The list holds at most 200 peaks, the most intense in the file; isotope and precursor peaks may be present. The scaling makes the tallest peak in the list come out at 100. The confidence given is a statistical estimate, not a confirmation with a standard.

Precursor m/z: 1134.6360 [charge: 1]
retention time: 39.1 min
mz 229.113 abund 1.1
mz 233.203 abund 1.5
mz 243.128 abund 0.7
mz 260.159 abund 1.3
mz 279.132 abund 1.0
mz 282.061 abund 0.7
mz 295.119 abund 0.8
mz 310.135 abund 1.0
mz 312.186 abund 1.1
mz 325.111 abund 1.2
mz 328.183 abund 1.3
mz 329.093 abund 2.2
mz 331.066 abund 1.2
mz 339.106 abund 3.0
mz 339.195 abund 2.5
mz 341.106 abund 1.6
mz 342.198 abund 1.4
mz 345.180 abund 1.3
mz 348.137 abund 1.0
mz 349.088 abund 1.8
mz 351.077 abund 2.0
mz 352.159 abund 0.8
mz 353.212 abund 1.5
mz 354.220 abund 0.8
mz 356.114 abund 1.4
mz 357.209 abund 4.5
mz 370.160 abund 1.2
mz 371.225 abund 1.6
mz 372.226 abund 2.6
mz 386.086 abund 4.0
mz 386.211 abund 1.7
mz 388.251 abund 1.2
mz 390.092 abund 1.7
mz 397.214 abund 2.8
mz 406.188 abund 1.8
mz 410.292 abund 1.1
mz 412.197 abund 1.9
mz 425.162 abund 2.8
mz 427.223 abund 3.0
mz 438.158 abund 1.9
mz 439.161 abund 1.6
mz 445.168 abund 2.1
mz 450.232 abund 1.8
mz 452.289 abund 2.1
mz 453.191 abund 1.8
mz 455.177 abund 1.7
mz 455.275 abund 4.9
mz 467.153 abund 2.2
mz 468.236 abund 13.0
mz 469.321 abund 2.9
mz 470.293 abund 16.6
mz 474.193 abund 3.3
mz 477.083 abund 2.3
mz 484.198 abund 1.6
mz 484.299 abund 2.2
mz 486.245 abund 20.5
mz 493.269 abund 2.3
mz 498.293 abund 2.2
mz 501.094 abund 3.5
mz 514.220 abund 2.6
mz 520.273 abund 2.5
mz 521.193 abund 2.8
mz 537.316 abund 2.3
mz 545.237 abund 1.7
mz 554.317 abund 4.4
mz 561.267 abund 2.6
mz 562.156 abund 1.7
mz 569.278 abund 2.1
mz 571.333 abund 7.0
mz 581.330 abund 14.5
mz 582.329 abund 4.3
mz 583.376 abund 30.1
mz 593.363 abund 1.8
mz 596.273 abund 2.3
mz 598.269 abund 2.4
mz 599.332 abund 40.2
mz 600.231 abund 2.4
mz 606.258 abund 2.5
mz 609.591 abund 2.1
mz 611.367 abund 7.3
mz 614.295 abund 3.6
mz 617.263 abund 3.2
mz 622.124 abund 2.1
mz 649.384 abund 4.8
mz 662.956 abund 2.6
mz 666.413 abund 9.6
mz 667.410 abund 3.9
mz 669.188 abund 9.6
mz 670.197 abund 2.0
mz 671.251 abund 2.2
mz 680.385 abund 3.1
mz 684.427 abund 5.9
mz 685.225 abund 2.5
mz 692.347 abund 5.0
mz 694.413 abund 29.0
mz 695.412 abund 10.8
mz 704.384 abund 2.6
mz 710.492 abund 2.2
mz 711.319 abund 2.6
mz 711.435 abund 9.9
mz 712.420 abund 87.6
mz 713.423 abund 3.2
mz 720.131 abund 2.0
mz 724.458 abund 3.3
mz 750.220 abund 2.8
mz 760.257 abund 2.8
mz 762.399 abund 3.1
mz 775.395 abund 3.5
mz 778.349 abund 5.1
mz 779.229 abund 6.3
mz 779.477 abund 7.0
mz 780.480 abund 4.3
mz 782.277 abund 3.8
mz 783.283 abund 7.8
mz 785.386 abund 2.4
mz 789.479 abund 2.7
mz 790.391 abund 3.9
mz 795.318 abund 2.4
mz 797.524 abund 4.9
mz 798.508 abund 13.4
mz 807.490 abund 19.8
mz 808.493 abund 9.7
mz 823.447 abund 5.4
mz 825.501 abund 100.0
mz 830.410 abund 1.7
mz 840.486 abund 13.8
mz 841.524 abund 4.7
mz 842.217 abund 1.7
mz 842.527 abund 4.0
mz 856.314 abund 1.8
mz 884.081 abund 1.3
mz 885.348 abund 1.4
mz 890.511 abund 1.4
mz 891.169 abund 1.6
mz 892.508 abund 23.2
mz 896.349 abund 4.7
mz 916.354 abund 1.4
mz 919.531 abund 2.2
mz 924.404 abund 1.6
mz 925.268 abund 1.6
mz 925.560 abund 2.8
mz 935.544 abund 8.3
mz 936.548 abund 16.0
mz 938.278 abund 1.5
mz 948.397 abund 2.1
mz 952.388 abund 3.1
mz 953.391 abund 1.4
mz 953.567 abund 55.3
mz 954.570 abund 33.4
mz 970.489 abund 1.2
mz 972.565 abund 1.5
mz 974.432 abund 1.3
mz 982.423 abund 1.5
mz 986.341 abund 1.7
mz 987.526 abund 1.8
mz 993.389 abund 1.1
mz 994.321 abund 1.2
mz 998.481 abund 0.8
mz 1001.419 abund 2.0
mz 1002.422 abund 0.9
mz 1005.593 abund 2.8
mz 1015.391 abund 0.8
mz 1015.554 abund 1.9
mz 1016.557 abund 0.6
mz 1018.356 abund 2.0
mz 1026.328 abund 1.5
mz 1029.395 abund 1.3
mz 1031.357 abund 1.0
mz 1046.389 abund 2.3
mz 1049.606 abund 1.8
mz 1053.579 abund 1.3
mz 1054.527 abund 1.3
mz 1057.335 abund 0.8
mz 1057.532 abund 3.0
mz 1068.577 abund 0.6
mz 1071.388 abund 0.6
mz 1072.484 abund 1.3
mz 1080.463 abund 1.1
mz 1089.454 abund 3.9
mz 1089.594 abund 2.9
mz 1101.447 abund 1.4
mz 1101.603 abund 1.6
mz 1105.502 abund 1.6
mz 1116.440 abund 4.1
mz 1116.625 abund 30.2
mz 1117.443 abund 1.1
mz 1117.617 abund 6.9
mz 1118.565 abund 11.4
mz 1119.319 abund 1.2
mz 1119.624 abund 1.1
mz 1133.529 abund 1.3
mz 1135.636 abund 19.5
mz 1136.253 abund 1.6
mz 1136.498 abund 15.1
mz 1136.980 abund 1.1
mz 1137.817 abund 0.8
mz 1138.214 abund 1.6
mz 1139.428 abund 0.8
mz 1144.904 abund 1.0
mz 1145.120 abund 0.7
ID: EIKDILIQY
How sure: very high, 99%
Mods: none
Cleavages seen: 8 of 8
Protein: Small ribosomal subunit protein uS9 (RPS16, P62249)
Residues: 107-115
Organism: Homo sapiens
Observed mass: 1133.629 Da
Order not fixed by the main ion series: none
Peak assignments: 825.501 b7 | 712.420 b6 | 953.567 b8 | 599.332 b5 | 954.570 b8 isotope | 1116.625 p-H2O | 694.413 b6-H2O | 892.508 y7 | 486.245 b4 | 807.490 b7-H2O | 470.293 int IKDI | 936.548 b8-NH3 | 581.330 b5-H2O | 468.236 b4-H2O | 695.412 b6-H2O isotope | 808.493 b7-H2O isotope | 935.544 b8-H2O | 571.333 a5 | 1117.617 p-H2O isotope | 684.427 a6 | 649.384 y5 | 357.209 int IKD | 582.329 b5-H2O isotope | 713.423 b6 isotope | 925.560 a8 | 1005.593 y8 | 371.225 b3 | 342.198 int DIL | 229.113 int DI | 310.135 y2 | 243.128 b2

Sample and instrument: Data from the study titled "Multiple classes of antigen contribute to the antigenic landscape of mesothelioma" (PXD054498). The origin of the sample is Homo sapiens. Experimental condition: material: pleural effusion cells; clinical group: epithelioid malignant pleural mesothelioma; extract: HLA class I peptides (W6/32 immunoprecipitation). The peptides under study were measured in the absence of a protease digestion step. The instrument used was Bruker Daltonics timsTOF series.